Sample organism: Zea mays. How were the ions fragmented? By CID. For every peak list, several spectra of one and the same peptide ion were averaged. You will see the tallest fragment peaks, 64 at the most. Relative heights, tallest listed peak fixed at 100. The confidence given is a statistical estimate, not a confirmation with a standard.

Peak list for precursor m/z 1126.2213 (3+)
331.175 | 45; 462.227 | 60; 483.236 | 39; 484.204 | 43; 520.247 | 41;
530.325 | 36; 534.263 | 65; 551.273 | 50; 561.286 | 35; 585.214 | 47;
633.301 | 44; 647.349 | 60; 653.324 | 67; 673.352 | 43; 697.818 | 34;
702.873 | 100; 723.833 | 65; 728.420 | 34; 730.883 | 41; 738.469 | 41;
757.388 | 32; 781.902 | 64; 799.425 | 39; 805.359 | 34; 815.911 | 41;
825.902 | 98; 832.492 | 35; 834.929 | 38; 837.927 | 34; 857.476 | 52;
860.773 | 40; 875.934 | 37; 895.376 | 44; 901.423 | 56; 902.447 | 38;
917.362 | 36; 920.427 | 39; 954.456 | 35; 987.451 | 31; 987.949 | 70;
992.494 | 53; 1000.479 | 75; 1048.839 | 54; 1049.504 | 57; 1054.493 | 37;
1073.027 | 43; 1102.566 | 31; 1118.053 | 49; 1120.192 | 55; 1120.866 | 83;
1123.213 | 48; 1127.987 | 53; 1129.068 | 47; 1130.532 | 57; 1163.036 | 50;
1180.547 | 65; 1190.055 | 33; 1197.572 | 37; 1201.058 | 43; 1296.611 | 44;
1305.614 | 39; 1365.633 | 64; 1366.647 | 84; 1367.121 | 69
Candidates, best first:
1. FSINGKPIYHFVGTSTFSEYTVMHVGC(cam)VAK [0.90]
Mods: carbamidomethylation on C27
Elemental formula: C155H230N38O43S2
Monoisotopic mass: 3375.6420 Da
Intensity explained: 29%
Bond coverage: 10 of 29
Organism: Zea mays
Residues whose order the peaks leave open: F1-N4, G5-K6, P7-I8, Y9-V12, T14-S18, E19-Y20, M23-V25, G26-K30
Matched peaks:
mz,ion
462.227,b4
534.263,y5
551.273,y10++
647.349,b6
730.883,b13++
757.388,PIYHFV internal
805.359,y14-H2O++
815.911,b15-H2O++
857.476,b8
901.423,y8
987.451,y18++
987.949,y18++ isotope
992.494,b18++
1000.479,y9
1120.192,precursor-H2O+++
1180.547,b21-NH3++
1365.633,y24++